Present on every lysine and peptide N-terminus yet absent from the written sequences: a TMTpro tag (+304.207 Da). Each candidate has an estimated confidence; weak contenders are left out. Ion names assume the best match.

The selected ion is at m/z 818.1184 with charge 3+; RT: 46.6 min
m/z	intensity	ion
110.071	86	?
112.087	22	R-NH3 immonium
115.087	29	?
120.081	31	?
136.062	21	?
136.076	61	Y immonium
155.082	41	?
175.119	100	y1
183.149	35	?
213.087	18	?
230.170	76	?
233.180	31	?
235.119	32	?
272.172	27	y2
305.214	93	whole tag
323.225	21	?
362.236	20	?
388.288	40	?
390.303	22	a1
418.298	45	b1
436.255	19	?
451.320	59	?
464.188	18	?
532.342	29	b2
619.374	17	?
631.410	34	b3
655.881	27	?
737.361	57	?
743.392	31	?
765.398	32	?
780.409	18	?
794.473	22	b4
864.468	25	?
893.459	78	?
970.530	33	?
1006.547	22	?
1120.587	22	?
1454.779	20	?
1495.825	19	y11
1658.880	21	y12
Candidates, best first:
1. INVYYNEATGGKYVPR: 90%
Formula: C100[13C]14H176N24[15N]4O31; Calculated mass: 2451.3407 Da; Source protein: Tubulin beta-4B chain (TUBB4B, P68371); Location: 47-62; Order not shown by the fragments: N6-V14

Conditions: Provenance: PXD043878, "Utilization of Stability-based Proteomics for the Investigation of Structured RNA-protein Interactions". Sampled organism(s): Homo sapiens. Experimental condition: strain: LNCaP; material: nuclear lysate. The protein sample was treated with trypsin for digestion. The mass spectrometer used was Orbitrap Exploris 480, with HCD as the fragmentation method.